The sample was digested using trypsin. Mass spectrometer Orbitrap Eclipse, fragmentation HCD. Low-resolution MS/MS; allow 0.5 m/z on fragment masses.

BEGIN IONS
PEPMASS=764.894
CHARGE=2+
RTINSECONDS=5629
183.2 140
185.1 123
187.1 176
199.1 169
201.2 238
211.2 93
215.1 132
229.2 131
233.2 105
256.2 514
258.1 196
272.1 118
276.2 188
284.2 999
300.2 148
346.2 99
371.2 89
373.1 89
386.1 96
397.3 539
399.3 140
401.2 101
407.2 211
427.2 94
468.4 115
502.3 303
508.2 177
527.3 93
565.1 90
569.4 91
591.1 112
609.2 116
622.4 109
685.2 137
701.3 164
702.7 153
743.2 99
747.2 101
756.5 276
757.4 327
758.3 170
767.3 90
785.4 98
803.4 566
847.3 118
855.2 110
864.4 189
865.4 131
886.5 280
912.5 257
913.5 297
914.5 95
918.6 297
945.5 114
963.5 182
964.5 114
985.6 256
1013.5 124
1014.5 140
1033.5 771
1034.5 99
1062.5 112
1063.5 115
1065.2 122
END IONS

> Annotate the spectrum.
276.2: y2, 502.3: y4, 803.4: y6, 918.6: y7, 1033.5: y8, 284.2: b2, 397.3: b3, 912.5: b7, 256.2: a2, 468.4: a4, 1034.5: y8 isotope

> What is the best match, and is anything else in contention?
PWLVDDWDLITR 0.99

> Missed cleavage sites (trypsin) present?
No missed sites.

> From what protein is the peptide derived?
Mortality factor 4-like protein 1 (Morf4l1, P60762), residues 205 to 216.